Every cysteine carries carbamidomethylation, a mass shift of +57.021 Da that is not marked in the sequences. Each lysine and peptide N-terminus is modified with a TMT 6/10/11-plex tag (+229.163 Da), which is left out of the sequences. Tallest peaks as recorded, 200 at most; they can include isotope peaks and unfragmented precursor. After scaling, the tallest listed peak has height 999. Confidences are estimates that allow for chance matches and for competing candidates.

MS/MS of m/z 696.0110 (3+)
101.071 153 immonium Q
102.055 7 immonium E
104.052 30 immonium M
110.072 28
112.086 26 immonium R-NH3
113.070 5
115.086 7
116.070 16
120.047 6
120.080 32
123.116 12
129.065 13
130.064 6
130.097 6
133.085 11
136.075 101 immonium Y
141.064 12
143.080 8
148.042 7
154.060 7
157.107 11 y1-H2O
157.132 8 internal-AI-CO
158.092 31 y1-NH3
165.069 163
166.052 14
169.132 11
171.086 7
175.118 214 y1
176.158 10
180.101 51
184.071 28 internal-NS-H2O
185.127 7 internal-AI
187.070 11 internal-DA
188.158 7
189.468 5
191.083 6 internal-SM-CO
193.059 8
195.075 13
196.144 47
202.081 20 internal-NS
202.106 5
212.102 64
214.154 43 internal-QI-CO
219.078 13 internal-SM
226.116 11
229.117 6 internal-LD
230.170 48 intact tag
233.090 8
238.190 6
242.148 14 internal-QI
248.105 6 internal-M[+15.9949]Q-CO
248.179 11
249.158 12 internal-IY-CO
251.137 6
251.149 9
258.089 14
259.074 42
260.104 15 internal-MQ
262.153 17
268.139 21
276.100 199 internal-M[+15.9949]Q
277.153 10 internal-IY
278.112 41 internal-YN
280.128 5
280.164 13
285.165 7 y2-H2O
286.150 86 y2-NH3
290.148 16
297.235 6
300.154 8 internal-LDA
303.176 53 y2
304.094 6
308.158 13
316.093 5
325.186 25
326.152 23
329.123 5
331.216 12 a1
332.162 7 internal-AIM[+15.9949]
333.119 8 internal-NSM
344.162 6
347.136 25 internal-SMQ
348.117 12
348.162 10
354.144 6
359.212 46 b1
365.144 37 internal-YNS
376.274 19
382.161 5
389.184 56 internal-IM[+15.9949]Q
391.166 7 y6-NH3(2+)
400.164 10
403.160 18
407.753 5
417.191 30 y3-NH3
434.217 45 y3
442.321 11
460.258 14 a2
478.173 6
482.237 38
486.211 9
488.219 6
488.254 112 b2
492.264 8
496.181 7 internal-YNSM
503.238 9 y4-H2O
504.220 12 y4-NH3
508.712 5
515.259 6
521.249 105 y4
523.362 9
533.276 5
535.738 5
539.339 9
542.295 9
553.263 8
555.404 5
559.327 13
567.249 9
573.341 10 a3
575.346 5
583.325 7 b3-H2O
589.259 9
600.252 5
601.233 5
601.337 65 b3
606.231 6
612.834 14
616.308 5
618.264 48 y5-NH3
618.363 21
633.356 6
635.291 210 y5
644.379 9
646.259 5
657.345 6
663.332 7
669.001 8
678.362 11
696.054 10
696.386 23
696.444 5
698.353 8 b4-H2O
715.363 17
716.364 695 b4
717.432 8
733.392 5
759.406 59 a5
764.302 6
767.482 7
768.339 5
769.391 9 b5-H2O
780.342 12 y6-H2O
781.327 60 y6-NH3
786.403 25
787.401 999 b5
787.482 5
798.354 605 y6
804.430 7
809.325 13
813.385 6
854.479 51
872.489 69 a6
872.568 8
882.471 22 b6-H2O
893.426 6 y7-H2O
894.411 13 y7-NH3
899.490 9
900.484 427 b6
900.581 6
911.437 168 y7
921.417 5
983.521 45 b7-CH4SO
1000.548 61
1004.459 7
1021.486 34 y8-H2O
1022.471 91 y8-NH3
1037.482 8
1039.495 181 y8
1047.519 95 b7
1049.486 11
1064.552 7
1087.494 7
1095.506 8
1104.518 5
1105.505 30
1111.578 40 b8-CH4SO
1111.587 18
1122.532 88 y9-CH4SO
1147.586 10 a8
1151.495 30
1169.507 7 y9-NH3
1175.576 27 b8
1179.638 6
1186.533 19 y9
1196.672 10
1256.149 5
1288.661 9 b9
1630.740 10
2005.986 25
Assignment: EELDAIM[+15.9949]QIYNSMQR, firm
Theoretical neutral mass: 2085.0074 Da
Precursor error: +1.8 ppm
Cleavages seen: 14 of 14
Protein: Fibrillar collagen NC1 domain-containing protein (NEMVEDRAFT_v1g240903, A7RV65)
Protein positions: 115-129
Taxon: Nematostella vectensis
Stretches of unproven order: none

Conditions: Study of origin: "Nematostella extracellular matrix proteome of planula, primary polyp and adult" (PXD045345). Taxonomy: Nematostella vectensis. Experimental condition: material: decellularized mesoglea (extracellular matrix). Digestion: trypsin. The instrument used was Q Exactive.